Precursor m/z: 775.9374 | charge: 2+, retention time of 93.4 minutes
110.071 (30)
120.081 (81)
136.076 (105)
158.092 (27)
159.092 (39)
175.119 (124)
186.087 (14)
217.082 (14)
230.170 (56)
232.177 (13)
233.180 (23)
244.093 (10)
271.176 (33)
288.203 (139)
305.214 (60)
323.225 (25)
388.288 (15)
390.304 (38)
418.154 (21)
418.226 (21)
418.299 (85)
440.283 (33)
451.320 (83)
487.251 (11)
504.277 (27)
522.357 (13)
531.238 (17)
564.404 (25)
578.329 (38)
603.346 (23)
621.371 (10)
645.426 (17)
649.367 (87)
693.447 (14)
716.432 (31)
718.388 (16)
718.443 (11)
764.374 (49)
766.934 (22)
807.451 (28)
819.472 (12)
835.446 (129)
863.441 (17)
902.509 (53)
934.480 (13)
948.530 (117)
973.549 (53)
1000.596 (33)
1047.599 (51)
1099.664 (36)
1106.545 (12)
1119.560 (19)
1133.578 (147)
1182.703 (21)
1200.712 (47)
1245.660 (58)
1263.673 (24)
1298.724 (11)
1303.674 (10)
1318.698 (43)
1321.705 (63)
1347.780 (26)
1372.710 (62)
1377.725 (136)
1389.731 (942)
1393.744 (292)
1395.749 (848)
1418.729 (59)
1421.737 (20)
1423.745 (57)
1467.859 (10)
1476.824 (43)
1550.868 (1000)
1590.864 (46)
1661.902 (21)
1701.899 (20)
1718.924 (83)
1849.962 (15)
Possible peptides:
- [TMTpro]-LC[Carbamidomethyl]AWLVSELR: high, 99%
Elemental formula: C64[13C]7H116N16[15N]2O18S; Precursor error: -0.6 ppm; Explained intensity: 40%; Cleavages seen: 8 of 9; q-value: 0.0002; From protein: Protein FAM98A (Fam98a, Q5FWT1); Location: 45-54; Organism: Rattus norvegicus; Precursor neutral mass: 1549.860 Da; Residues the ladder does not order: S7-E8
Matched peaks: p (1550.868) | y9 (1133.578) | y2 (288.203) | b4 (835.446) | y1 (175.119) | b5 (948.530) | b3 (649.367) | b1 (418.299) | intact tag (305.214) | b8-H2O (1245.660) | y7 (902.509) | y8 (973.549) | b6 (1047.599) | immonium W (159.092) | b2 (578.329) | a1 (390.304) | y2-NH3 (271.176) | y6 (716.432) | a4 (807.451) | y1-NH3 (158.092) | y4 (504.277) | b8 (1263.673) | y5 (603.346) | p-H2O++ (766.934) | internal C[Carbamidomethyl]AW (418.154) | internal C[Carbamidomethyl]AWL (531.238) | y4-NH3 (487.251) | a3 (621.371)

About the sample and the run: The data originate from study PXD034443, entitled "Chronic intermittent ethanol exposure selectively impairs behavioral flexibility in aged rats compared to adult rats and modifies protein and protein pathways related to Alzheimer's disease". The sample was prepared from Rattus norvegicus. Sample details: material: hippocampus; time: young adult (8 weeks old at start); tmt mix: ethanol gavage and water gavage rats; fraction: 17. The sample was digested using trypsin. Instrument = Q Exactive HF.